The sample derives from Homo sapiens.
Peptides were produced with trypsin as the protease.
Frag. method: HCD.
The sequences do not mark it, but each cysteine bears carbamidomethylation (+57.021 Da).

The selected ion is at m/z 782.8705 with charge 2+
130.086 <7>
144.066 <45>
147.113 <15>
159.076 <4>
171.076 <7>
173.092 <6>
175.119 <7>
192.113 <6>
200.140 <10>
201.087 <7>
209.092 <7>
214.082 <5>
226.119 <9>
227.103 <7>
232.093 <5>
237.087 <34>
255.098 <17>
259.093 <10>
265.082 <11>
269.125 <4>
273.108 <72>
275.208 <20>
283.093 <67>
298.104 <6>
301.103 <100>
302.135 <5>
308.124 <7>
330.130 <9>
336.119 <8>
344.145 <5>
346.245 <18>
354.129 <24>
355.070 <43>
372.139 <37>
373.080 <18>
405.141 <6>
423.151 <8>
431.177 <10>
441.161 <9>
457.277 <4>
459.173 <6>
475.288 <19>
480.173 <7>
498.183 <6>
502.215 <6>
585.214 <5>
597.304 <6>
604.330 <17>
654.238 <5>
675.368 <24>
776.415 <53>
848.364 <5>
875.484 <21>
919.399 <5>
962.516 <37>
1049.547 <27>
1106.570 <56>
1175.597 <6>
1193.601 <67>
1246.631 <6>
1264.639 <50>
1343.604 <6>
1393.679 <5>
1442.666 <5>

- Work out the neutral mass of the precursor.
  1563.726 Da, which is the difference m/z − 1.00728 multiplied by 2.

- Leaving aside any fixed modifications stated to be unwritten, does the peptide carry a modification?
  Yes, the peptide has acetylation on the N-terminus.

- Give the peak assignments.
  y1 at 147.113 | y2 at 275.208 | y3 at 346.245 | y4 at 475.288 | y5 at 604.330 | y6 at 675.368 | y7 at 776.415 | y8 at 875.484 | y9 at 962.516 | y10 at 1049.547 | y11 at 1106.570 | y12 at 1193.601 | y12^2 at 597.304 | y13 at 1264.639 | y14 at 1393.679 | b2 at 301.103 | b3 at 372.139 | b4 at 459.173 | y1-NH3 at 130.086 | y4-H2O at 457.277 | y12-H2O at 1175.597 | y13-H2O at 1246.631 | b2-H2O at 283.093 | b3-H2O at 354.129 | b4-H2O at 441.161 | b5-H2O at 498.183 | b6-H2O at 585.214 | a1 at 144.066 | a2 at 273.108 | a3 at 344.145 | a4 at 431.177 | int AS at 159.076 | int TA at 173.092 | int AK at 200.140 | int EA at 201.087 | int SGS-H2O at 214.082 | int SGS at 232.093 | int EE at 259.093 | int TAE at 302.135 | int AEE at 330.130

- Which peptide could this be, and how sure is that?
  [+42.0106]-EEASGSSVTAEEAKK [confident]

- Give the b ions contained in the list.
  b2, b3 and b4.

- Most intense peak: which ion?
  m/z 301.103 is labelled b2, which refers to the first 2 residues (EE), charge 1+.

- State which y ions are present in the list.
  y1, y2, y3, y4, y5, y6, y7, y8, y9, y10, y11, y12, y13 and y14.

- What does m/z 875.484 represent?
  Ion y8 is the peak at m/z 875.484: the last 8 residues (VTAEEAKK), charge 1+.